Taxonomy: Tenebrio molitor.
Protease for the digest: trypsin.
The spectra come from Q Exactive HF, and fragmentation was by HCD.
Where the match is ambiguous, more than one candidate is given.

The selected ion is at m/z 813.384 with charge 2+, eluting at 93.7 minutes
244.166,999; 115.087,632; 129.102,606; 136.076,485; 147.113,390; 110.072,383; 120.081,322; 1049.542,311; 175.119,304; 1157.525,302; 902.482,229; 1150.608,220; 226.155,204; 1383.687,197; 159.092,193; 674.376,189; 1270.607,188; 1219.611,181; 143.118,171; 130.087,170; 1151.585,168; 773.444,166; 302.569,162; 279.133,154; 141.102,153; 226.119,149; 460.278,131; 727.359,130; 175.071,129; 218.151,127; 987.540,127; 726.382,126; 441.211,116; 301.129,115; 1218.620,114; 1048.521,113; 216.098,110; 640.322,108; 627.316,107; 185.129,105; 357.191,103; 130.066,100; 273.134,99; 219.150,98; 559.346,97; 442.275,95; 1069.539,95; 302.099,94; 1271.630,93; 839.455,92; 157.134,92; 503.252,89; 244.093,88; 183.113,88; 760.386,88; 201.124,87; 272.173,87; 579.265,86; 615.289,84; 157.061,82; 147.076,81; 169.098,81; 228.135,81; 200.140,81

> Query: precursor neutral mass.
1624.753 Da; that is (m/z − 1.00728) times 2.

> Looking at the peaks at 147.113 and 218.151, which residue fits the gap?
The match is alanine (A): gap 71.038, residue mass 71.037.

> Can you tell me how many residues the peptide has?
Residue count: 15.

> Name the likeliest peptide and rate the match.
SSDGETFEVDVEIAK
Match probability: 99%
Alternative assignments: n/a

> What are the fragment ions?
129.102 is y1-H2O | 147.113 is y1 | 120.081 is imm. F | 1049.542 is y9 | 902.482 is y8 | 1150.608 is y10 | 674.376 is y6 | 130.087 is y1-NH3 | 773.444 is y7 | 460.278 is y4 | 175.071 is b2 | 218.151 is y2 | 640.322 is y11^2+ | 559.346 is y5 | 302.099 is int. DGE | 201.124 is y2-NH3 | 157.061 is b2-H2O | 147.076 is a2 | 200.140 is y2-H2O
Likely interfering peptide: ALGNFHSLSDDILPK, 2+, precursor 813.93. Ions: 185.129 is b2 | 244.166 is y2 | 987.540 is y9 | 1157.525 is b11 | 1270.607 is b12 | 1383.687 is b13